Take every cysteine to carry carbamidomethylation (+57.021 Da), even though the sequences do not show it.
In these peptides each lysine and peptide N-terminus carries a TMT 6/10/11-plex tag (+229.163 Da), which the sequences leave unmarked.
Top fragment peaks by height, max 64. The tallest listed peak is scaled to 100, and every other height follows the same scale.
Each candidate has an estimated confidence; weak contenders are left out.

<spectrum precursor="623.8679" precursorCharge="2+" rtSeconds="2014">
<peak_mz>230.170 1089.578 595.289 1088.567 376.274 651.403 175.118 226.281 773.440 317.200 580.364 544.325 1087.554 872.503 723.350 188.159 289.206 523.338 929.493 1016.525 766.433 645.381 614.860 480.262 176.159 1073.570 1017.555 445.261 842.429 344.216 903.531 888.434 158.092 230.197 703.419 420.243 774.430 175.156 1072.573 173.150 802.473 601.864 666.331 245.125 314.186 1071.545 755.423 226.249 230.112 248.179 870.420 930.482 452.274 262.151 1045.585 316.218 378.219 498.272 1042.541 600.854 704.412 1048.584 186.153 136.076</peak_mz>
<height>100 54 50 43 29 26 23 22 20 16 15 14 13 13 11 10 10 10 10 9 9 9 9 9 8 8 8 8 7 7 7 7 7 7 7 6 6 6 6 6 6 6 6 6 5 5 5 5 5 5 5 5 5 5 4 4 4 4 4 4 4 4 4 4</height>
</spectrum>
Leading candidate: NTVTQVLSR (confident, 99%)
Mods: only the fixed ones | Formula: C50[13C]4H96N15[15N]O17 | Monoisotopic mass: 1245.7244 Da | Precursor mass error: -2.5 ppm | Matched intensity: 33% | Cleavages seen: 8 of 8 | Protein match: CTTNBP2 N-terminal-like protein (CTTNBP2NL, Q9P2B4) | Residues: 503-511 | Taxon: Homo sapiens | Precursor neutral mass: 1245.721 Da
Peak labels: 158.092 y1-17; 175.118 y1; 230.170 whole tag; 245.125 y2-17; 262.151 y2; 316.218 a1; 344.216 b1; 445.261 b2; 452.274 y8^2+; 544.325 b3; 614.860 precursor-18^2+; 645.381 b4; 703.419 y6; 755.423 b5-18; 773.440 b5; 802.473 y7; 872.503 b6; 903.531 y8

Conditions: Organism: Homo sapiens. Sample conditions: strain: SaOS-2; material: osteosarcoma cells; tmt mix: MST4 overexpression and empty vector control, three replicates each. Proteins were subjected to digestion with trypsin. Peptides were fragmented with HCD and the spectra were recorded on Orbitrap Fusion.